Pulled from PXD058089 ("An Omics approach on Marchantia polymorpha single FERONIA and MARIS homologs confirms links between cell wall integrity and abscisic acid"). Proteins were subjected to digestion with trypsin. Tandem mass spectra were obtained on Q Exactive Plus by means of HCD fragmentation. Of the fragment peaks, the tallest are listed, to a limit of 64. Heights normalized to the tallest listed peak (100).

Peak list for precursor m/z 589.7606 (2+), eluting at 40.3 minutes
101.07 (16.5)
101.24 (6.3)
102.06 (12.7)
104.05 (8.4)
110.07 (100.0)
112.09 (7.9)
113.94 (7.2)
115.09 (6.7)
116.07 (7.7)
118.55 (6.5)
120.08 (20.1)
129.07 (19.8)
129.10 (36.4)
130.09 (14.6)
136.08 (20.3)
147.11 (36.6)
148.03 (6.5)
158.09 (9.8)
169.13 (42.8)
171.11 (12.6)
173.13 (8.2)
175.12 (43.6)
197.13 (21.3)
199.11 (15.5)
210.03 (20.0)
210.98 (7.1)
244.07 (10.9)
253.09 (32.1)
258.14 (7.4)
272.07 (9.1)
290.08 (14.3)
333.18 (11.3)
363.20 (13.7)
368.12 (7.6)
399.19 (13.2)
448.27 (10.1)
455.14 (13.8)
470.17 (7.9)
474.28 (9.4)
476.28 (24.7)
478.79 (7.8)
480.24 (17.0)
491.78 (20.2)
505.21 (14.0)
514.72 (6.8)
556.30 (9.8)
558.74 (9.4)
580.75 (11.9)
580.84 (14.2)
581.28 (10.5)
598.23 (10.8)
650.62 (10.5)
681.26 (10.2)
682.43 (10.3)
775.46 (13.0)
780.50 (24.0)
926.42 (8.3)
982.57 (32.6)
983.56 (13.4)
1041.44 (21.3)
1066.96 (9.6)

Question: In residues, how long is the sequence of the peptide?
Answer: 10 residues in total.

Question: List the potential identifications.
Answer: HDDMVTFGEK
Match confidence: confident

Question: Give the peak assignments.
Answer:
m/z 102.06: immonium E
m/z 104.05: immonium M
m/z 110.07: immonium H
m/z 120.08: immonium F
m/z 129.10: y1-H2O
m/z 130.09: y1-NH3
m/z 147.11: y1
m/z 253.09: b2
m/z 258.14: y2-H2O
m/z 333.18: y3
m/z 368.12: b3
m/z 480.24: y4
m/z 580.75: precursor-H2O++
m/z 598.23: b5
m/z 681.26: b6-H2O
m/z 926.42: y8
m/z 1041.44: y9